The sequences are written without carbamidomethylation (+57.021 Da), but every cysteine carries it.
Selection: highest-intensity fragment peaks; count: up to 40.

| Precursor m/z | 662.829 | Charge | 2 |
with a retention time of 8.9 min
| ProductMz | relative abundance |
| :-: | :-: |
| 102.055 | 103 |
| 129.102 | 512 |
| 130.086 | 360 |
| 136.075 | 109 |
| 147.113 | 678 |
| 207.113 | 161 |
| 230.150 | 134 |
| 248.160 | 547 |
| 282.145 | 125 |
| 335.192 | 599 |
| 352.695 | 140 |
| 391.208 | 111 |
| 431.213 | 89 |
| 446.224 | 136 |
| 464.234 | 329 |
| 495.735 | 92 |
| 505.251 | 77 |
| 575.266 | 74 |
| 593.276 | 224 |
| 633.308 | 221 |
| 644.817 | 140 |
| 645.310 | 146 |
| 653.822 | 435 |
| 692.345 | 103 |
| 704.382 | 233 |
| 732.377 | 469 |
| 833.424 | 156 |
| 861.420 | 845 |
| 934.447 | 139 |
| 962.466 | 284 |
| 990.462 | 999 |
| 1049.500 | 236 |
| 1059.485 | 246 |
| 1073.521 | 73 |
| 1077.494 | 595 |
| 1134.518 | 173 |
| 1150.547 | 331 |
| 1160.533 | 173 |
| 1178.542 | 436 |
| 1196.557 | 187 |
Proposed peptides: {"AYRNQVEESTK": 0.99}
PTMs: none | Elemental formula: C55H89N17O21 | Calculated mass: 1323.6419 Da | Explained intensity: 92% | Backbone bonds with an ion: 8 of 10 | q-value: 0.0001 | Protein: Sarcolemmal membrane-associated protein (SLMAP, Q14BN4) | Organism: Homo sapiens
Peak identities: [(990.462, "b8"), (861.420, "b7"), (147.113, "y1"), (335.192, "y3"), (1077.494, "b9"), (248.160, "y2"), (129.102, "y1-H2O"), (732.377, "b6"), (1178.542, "b10"), (653.822, "parent-H2O(2+)"), (130.086, "y1-NH3"), (1150.547, "a10"), (464.234, "y4"), (962.466, "a8"), (1059.485, "b9-H2O"), (1049.500, "a9"), (704.382, "a6"), (593.276, "y5"), (633.308, "b5"), (1160.533, "b10-H2O"), (207.113, "a2"), (833.424, "a7"), (934.447, "y8"), (446.224, "y4-H2O"), (230.150, "y2-H2O"), (391.208, "b3"), (136.075, "immonium Y"), (102.055, "immonium E"), (692.345, "y6"), (495.735, "b8(2+)"), (431.213, "b7(2+)"), (505.251, "b4"), (575.266, "y5-H2O"), (1073.521, "y9-NH3")]

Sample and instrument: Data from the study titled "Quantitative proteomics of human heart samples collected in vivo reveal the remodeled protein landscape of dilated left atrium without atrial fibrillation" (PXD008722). The sample analysed here came from Homo sapiens. Recorded for this sample: material: right atrium biopsy; clinical group: mitral valve regurgitation; fraction: 10. Proteolysis was carried out with trypsin. MS2 spectra: HCD, acquired on Q Exactive.